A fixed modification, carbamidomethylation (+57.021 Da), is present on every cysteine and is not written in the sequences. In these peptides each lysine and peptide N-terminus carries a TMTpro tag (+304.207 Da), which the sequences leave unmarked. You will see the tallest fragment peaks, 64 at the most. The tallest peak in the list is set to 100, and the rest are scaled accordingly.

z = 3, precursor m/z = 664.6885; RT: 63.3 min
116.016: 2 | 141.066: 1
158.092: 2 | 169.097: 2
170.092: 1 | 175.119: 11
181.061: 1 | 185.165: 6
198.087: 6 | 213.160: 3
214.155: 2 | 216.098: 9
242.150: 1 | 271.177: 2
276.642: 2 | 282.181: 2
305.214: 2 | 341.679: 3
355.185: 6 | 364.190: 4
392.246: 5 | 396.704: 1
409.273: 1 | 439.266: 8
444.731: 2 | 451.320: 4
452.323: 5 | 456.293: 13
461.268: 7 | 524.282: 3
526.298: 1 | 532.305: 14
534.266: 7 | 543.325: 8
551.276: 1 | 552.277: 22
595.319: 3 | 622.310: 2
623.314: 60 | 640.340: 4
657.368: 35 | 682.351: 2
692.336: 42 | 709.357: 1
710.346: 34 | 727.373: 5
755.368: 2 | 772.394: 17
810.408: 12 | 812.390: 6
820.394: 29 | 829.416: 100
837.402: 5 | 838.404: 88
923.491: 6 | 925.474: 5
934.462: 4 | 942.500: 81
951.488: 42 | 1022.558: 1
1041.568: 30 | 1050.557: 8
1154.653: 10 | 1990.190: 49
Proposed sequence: SCASQLVLGDNSPALR (confidence 99%)
Elemental formula: C77[13C]7H143N23[15N]2O28S
Bond coverage: 13 of 15
Fragment ions:
  829.42 y8
  838.40 b5
  942.50 y9
  623.31 b3
  951.49 b6
  692.34 b4-H2O
  657.37 y6
  710.35 b4
  1041.57 y10
  820.39 b5-H2O
  552.28 b2
  772.39 y7
  456.29 y4
  810.41 a5
  175.12 y1
  1154.65 y11
  216.10 internal SQ
  439.27 y4-NH3
  543.33 y5
  1050.56 b7
  534.27 b2-H2O
  812.39 y8-NH3
  923.49 a6
  198.09 internal SQ-H2O
  185.17 internal LV-CO
  392.25 b1
  925.47 y9-NH3
  934.46 b6-NH3
  640.34 y6-NH3
  595.32 a3
  213.16 internal LV
  524.28 a2
  305.21 intact tag
  169.10 internal PA
  282.18 internal PAL
  271.18 y2-NH3
  158.09 y1-NH3
  755.37 y7-NH3
  682.35 a4
  214.16 internal QL-CO
  1022.56 a7
  526.30 y5-NH3
  242.15 internal QL

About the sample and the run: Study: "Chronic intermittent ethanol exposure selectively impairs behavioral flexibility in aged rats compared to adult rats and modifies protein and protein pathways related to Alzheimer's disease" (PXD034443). The sample under study is from Rattus norvegicus. The sample: material: hippocampus; time: aged (70 weeks old at start); tmt mix: ethanol gavage and water gavage rats; fraction: 1. Digestion enzyme: trypsin. Data were collected on Q Exactive HF.